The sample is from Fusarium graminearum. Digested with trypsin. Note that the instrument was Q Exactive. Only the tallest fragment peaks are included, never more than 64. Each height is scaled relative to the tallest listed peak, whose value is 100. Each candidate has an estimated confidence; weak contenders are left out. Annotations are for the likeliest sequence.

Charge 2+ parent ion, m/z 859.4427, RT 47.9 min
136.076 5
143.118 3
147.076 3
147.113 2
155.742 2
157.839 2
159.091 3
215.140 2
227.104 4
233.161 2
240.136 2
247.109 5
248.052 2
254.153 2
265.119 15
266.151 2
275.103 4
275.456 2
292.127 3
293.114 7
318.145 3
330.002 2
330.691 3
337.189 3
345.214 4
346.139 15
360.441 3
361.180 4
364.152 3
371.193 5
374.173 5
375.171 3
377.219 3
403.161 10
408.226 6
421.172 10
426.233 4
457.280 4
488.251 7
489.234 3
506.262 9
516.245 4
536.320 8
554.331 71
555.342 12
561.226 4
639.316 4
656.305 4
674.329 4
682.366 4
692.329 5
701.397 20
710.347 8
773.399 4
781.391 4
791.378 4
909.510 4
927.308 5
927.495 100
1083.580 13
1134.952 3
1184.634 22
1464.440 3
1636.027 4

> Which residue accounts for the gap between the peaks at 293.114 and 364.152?
Subtraction gives 71.038, which matches the residue mass of alanine (A) (71.037).

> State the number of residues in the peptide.
17 residues in total.

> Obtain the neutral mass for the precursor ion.
That works out to 1716.871 Da: (m/z − 1.00728) × 2.

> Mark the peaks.
147.11,y1 +K
457.28,y5
554.33,y6 +P
701.40,y7 +F
927.50,y9 +PE
1083.58,y11 +GV
1184.63,y12 +T
293.11,b2 +EY
364.15,b3 +A
421.17,b4 +G
692.33,b7 +ITG
275.10,b2-H2O
346.14,b3-H2O
403.16,b4-H2O
516.25,b5-H2O
265.12,a2
215.14,int. IT
227.10,int. PE
240.14,int. PAA
266.15,int. PPA
337.19,int. PPAA
374.17,int. PEF
408.23,int. PPAAA
639.32,int. PEFPPA
136.08,immonium Y

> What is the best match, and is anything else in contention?
EYAGITGVPEFPPAAAK (very strong)

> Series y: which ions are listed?
y1, y5, y6, y7, y9, y11 and y12.

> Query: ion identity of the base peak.
Ion: y9. m/z: 927.495. Corresponds to the last 9 residues (PEFPPAAAK), charge 1+.